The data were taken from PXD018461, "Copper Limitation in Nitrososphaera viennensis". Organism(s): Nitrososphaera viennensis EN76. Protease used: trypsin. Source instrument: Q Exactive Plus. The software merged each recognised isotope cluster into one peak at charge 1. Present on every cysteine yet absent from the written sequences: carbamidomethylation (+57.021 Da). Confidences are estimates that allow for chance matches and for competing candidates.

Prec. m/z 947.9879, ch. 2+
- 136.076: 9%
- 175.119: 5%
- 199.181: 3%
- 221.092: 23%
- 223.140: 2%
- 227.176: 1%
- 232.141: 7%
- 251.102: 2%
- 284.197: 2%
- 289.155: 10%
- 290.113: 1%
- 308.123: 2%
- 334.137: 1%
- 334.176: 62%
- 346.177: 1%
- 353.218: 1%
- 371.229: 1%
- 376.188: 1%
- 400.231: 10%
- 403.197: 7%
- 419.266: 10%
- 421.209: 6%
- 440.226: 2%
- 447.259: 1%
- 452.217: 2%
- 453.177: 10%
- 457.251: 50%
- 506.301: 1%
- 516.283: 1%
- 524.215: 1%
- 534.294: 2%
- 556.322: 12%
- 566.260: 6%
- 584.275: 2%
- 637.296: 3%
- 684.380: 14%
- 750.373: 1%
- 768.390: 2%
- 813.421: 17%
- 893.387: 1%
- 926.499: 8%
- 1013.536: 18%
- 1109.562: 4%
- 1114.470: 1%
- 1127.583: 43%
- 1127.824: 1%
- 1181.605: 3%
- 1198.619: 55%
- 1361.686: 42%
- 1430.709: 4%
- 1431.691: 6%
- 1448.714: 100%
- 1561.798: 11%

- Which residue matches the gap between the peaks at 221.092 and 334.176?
  The match is leucine or isoleucine (L/I): gap 113.084, residue mass 113.084.

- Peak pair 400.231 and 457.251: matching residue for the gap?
  Observed 57.020, residue mass 57.021, matched to glycine (G).

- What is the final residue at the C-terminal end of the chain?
  Arginine (R)

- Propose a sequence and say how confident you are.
  YGLISYANSLEQVGPAGR (confidence 0.99)

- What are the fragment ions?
  m/z 136.076: immonium Y
m/z 175.119: y1
m/z 199.181: int. LI-CO
m/z 221.092: b2
m/z 227.176: int. LI
m/z 232.141: y2
m/z 251.102: int. SY
m/z 284.197: int. GLI
m/z 334.176: b3
m/z 371.229: int. GLIS
m/z 400.231: y4
m/z 419.266: a4
m/z 440.226: y5-NH3
m/z 447.259: b4
m/z 457.251: y5
m/z 506.301: a5
m/z 516.283: b5-H2O
m/z 534.294: b5
m/z 556.322: y6
m/z 684.380: y7
m/z 768.390: b7
m/z 813.421: y8
m/z 926.499: y9
m/z 1013.536: y10
m/z 1109.562: y11-H2O
m/z 1127.583: y11
m/z 1198.619: y12
m/z 1361.686: y13
m/z 1430.709: y14-H2O
m/z 1431.691: y14-NH3
m/z 1448.714: y14
m/z 1561.798: y15

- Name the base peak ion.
  The signal at m/z 1448.714 is annotated y14: the last 14 residues (SYANSLEQVGPAGR), charge 1+.

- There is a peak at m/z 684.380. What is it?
  Ion: y7. m/z: 684.380. Corresponds to the last 7 residues (QVGPAGR), charge 1+.